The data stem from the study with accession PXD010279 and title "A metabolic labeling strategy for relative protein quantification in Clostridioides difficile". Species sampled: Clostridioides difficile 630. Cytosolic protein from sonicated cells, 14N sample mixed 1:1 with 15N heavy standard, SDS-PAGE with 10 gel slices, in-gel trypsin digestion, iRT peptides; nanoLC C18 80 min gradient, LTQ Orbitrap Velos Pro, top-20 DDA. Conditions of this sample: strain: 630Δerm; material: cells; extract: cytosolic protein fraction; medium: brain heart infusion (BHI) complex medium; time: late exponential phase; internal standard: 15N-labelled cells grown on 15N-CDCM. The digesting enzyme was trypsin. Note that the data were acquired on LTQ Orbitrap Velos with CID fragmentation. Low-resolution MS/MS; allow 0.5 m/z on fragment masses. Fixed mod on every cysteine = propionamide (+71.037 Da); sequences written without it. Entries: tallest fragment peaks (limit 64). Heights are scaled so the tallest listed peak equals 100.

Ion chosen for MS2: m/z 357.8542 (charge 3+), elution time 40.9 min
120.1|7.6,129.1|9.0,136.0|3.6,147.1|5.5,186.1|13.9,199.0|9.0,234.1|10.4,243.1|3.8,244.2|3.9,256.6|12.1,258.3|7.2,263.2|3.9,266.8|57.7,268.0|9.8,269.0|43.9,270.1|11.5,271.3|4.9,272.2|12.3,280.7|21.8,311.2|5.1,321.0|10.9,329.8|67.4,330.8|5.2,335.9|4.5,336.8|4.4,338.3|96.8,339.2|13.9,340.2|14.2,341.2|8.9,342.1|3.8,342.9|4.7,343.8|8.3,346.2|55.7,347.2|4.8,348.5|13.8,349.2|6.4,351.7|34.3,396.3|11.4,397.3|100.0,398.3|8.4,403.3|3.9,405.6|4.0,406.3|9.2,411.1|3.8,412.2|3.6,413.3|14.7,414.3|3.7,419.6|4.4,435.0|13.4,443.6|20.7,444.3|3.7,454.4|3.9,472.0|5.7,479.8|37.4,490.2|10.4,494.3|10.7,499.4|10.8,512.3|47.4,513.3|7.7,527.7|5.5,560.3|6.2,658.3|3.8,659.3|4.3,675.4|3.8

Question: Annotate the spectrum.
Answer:
y1	147.1
y2	234.1
y3	397.3
y4	512.3
y4^2+	256.6
y5	659.3
y7^2+	443.6
b2	186.1
b4	413.3
b5	560.3
b5^2+	280.7
b6	675.4
b6^2+	338.3
y1-H2O	129.1
a3	271.3
Imm-F	120.1
Imm-Y	136.0
y3 iso1	398.3
b4 iso1	414.3
y4 iso1	513.3

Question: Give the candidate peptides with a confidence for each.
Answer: GKINFDYSK
How sure: 99%
Close rivals: n/a

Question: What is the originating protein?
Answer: Glucose-6-phosphate isomerase (pgi, Q180C9), residues 2 to 10.